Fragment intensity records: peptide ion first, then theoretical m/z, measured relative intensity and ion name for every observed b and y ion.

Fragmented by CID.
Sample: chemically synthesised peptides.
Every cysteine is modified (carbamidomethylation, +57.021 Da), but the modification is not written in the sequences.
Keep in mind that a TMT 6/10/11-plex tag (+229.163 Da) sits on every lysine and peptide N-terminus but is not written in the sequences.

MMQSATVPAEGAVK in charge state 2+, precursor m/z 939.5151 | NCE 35
ion 361.211: 4 = b1
ion 376.276: 32 = y1
ion 475.344: 11 = y2
ion 492.251: 7 = b2
ion 603.403: 18 = y4
ion 620.310: 11 = b3
ion 707.342: 11 = b4
ion 732.445: 7 = y5
ion 759.413: 7 = y13++
ion 778.379: 18 = b5
ion 803.482: 7 = y6
ion 879.427: 32 = b6
ion 900.535: 100 = y7
ion 978.495: 39 = b7
ion 999.604: 11 = y8
ion 1075.548: 4 = b8
ion 1100.651: 14 = y9
ion 1146.585: 4 = b9
ion 1171.688: 11 = y10
ion 1258.720: 7 = y11
ion 1275.627: 7 = b10
ion 1386.779: 4 = y12
ion 1403.686: 7 = b12
ion 1502.754: 14 = b13
ion 1517.819: 4 = y13

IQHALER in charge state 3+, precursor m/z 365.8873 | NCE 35
ion 175.119: 11 = y1
ion 209.126: 2 = y3++
ion 244.645: 2 = y4++
ion 304.162: 11 = y2
ion 304.690: 100 = b3++
ion 313.174: 21 = y5++
ion 340.208: 38 = b4++
ion 343.254: 7 = b1
ion 396.750: 7 = b5++
ion 417.246: 64 = y3
ion 461.271: 11 = b6++
ion 471.313: 66 = b2
ion 488.283: 68 = y4
ion 608.372: 6 = b3
ion 625.342: 4 = y5

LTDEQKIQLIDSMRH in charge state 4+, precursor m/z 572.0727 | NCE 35
ion 265.629: 2 = y4++
ion 312.178: 1 = y2
ion 323.142: 1 = y5++
ion 343.254: 2 = b1
ion 379.684: 10 = y6++
ion 436.226: 4 = y7++
ion 443.218: 4 = y3
ion 444.302: 5 = b2
ion 490.620: 2 = y10+++
ion 500.256: 3 = y8++
ion 530.250: 14 = y4
ion 533.306: 6 = y11+++
ion 556.798: 14 = y9++
ion 559.329: 15 = b3
ion 587.348: 100 = b6++
ion 614.663: 3 = y13+++
ion 643.890: 40 = b7++
ion 645.277: 56 = y5
ion 648.345: 2 = y14+++
ion 688.371: 7 = b4
ion 707.919: 51 = b8++
ion 710.738: 46 = b14+++
ion 735.427: 11 = y10++
ion 758.361: 25 = y6
ion 764.461: 53 = b9++
ion 816.430: 1 = b5
ion 821.003: 5 = b10++
ion 871.445: 19 = y7
ion 878.516: 6 = b11++
ion 922.032: 1 = b12++
ion 987.553: 4 = b13++
ion 999.504: 6 = y8

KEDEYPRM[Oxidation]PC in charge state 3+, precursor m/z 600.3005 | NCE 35
ion 416.252: 6 = b3++
ion 480.774: 2 = b4++
ion 562.305: 1 = b5++
ion 579.238: 100 = y4

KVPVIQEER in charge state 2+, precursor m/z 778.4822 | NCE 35
ion 304.162: 55 = y2
ion 387.211: 1 = y6++
ion 433.204: 6 = y3
ion 441.812: 14 = b4++
ion 485.272: 1 = y8++
ion 498.355: 9 = b5++
ion 561.263: 9 = y4
ion 562.384: 32 = b6++
ion 587.428: 100 = b1
ion 626.905: 28 = b7++
ion 674.347: 10 = y5
ion 686.497: 91 = b2
ion 691.426: 57 = b8++
ion 773.415: 2 = y6
ion 870.468: 93 = y7
ion 882.618: 19 = b4
ion 969.536: 58 = y8
ion 995.702: 25 = b5
ion 1123.760: 19 = b6
ion 1252.803: 78 = b7
ion 1381.846: 53 = b8

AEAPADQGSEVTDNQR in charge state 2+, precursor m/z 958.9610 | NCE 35
ion 301.207: 7 = b1
ion 303.178: 1 = y2
ion 417.220: 30 = y3
ion 430.250: 36 = b2
ion 501.287: 29 = b3
ion 532.247: 2 = y4
ion 598.340: 4 = b4
ion 633.295: 6 = y5
ion 669.377: 5 = b5
ion 708.821: 2 = y13++
ion 732.363: 10 = y6
ion 784.404: 100 = b6
ion 861.406: 2 = y7
ion 912.462: 8 = b7
ion 948.438: 2 = y8
ion 969.484: 2 = b8
ion 1005.460: 9 = y9
ion 1056.516: 2 = b9
ion 1133.518: 51 = y10
ion 1185.558: 12 = b10
ion 1248.545: 5 = y11
ion 1284.627: 9 = b11
ion 1319.582: 2 = y12
ion 1385.675: 3 = b12
ion 1416.635: 36 = y13
ion 1487.672: 15 = y14
ion 1500.702: 23 = b13
ion 1614.745: 2 = b14
ion 1616.715: 4 = y15
ion 1742.803: 3 = b15

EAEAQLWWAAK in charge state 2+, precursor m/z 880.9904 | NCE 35
ion 359.213: 23 = b1
ion 376.276: 40 = y1
ion 430.250: 18 = b2
ion 447.313: 46 = y2
ion 518.350: 63 = y3
ion 559.292: 55 = b3
ion 601.848: 2 = y8++
ion 630.330: 33 = b4
ion 704.429: 100 = y4
ion 758.388: 98 = b5
ion 871.472: 65 = b6
ion 890.509: 65 = y5
ion 1003.593: 42 = y6
ion 1057.552: 71 = b7
ion 1131.651: 25 = y7
ion 1202.688: 40 = y8
ion 1243.631: 34 = b8
ion 1314.668: 33 = b9
ion 1331.731: 15 = y9
ion 1385.705: 26 = b10
ion 1402.768: 24 = y10

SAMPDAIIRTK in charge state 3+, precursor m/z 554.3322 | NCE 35
ion 317.202: 2 = b1
ion 376.276: 4 = y1
ion 388.239: 2 = b2
ion 465.819: 100 = y6++
ion 477.323: 6 = y2
ion 519.280: 7 = b3
ion 571.858: 4 = y8++
ion 592.837: 2 = b9++
ion 616.333: 4 = b4
ion 637.379: 2 = y9++
ion 643.360: 1 = b10++
ion 672.897: 4 = y10++
ion 731.360: 33 = b5
ion 802.397: 5 = b6
ion 915.481: 3 = b7

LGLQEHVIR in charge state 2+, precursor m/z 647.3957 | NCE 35
ion 288.203: 7 = y2
ion 327.190: 2 = y5++
ion 343.254: 23 = b1
ion 387.271: 6 = y3
ion 400.276: 15 = b2
ion 447.761: 4 = y7++
ion 454.264: 90 = b6++
ion 476.272: 4 = y8++
ion 503.798: 53 = b7++
ion 513.360: 17 = b3
ion 524.330: 98 = y4
ion 560.340: 21 = b8++
ion 641.418: 21 = b4
ion 653.373: 6 = y5
ion 770.461: 100 = b5
ion 781.432: 22 = y6
ion 894.516: 10 = y7
ion 907.520: 23 = b6
ion 951.537: 82 = y8
ion 1006.588: 32 = b7
ion 1119.672: 64 = b8

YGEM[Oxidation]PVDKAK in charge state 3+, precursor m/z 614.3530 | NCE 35
ion 376.276: 5 = y1
ion 393.234: 4 = b1
ion 402.789: 100 = y3++
ion 447.313: 4 = y2
ion 450.255: 1 = b2
ion 460.302: 4 = y4++
ion 558.363: 12 = y6++
ion 579.298: 12 = b3
ion 631.881: 6 = y7++
ion 696.402: 1 = y8++
ion 697.873: 3 = b8++
ion 724.913: 4 = y9++
ion 726.333: 4 = b4
ion 733.392: 3 = b9++
ion 804.571: 3 = y3
ion 919.598: 2 = y4
ion 1037.481: 10 = b7